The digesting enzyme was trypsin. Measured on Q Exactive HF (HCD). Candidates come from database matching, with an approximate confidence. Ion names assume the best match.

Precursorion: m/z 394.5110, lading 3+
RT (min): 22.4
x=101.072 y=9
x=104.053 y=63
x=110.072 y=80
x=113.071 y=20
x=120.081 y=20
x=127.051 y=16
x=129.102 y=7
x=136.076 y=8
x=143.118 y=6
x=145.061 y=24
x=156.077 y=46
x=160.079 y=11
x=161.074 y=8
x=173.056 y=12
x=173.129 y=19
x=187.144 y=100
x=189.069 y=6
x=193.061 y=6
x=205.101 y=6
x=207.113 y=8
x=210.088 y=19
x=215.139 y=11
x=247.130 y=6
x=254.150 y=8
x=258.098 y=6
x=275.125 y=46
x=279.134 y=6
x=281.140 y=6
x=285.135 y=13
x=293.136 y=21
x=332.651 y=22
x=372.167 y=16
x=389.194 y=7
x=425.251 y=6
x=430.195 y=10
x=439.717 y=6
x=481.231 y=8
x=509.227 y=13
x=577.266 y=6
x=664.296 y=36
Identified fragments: 104.053 is immonium M; 110.072 is immonium H; 120.081 is immonium F; 145.061 is a2; 156.077 is y1; 161.074 is int GM-28; 173.056 is b2; 187.144 is int TI-28; 189.069 is int GM; 215.139 is int TI; 275.125 is y2-18; 285.135 is int FH; 293.136 is y2; 332.651 is y5^2+; 372.167 is int SFH; 389.194 is y6^2+; 430.195 is y3; 439.717 is y7^2+; 509.227 is int SFHH; 577.266 is y4; 664.296 is y5
Proposed sequence: DGMTISFHHH
Probability correct: 0.99
Lower-ranked matches: none close
PTMs: none; Molecular formula: C51H72N16O15S; Error: +2.4 ppm; Intensity explained: 76%; Bond coverage: 8 of 9; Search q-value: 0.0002